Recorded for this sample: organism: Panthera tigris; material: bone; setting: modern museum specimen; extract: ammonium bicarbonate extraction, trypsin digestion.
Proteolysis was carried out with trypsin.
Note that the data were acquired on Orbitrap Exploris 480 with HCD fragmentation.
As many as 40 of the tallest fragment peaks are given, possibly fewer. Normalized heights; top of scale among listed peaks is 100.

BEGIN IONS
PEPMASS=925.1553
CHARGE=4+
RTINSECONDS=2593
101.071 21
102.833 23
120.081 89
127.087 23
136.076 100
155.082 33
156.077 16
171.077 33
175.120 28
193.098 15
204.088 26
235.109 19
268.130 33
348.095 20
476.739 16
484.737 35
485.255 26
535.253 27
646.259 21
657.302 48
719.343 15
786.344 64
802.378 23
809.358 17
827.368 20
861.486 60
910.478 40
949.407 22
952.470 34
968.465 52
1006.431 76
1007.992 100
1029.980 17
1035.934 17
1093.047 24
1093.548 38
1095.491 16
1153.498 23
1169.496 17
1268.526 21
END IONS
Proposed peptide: none found